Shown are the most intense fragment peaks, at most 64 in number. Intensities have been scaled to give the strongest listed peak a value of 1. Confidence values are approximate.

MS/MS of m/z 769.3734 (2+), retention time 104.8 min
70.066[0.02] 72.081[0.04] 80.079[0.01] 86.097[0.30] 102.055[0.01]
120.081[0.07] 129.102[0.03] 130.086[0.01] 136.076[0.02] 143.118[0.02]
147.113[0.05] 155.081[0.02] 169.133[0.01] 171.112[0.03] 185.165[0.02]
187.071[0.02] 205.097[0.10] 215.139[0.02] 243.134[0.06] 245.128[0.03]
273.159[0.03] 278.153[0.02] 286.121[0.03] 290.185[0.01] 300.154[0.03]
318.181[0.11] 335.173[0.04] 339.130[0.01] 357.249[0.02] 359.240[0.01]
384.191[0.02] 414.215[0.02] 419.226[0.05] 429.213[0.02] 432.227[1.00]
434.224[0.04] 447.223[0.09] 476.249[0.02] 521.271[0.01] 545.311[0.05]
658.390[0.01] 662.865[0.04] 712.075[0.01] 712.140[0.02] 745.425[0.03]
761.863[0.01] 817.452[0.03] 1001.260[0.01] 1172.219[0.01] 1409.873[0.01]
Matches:
1) FGLEGC[Carbamidomethyl]ESLIPGMK, probability 99%
Mods: carbamidomethylation on C6; Mass error: +0.4 ppm; Share of listed intensity explained: 85%; Bonds covered: 10 of 13; Taxon: Cryptococcus neoformans; Precursor neutral mass: 1536.732 Da; Order not fixed by the main ion series: F1-G2, G5-E7
Identified fragments: y(4) (432.227) | L/I immonium (86.097) | b(3) (318.181) | b(2) (205.097) | b(4) (447.223) | F immonium (120.081) | LE internal (243.134) | y(5) (545.311) | y(1) (147.113) | a(4) (419.226) | y(3) (335.173) | y(7) (745.425) | GLE internal (300.154) | GL internal (171.112) | y(1)-H2O (129.102) | PGM internal (286.121) | y(4)-H2O (414.215) | P immonium (70.066) | PG internal (155.081) | y(2) (278.153) | EG internal (187.071) | LE-CO internal (215.139) | GL-CO internal (143.118) | b(4)-H2O (429.213) | y(1)-NH3 (130.086) | y(6) (658.390) | E immonium (102.055) | a(3) (290.185)

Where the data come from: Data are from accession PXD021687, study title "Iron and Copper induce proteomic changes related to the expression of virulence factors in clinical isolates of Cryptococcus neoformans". Origin (species): Cryptococcus neoformans VNI. The sample: strain: clinical isolate 2807 (VNI); material: cytoplasmic protein extract of yeast cells; medium: minimal medium. Proteins were proteolysed with trypsin. The experiment used Q Exactive HF as its mass spectrometer.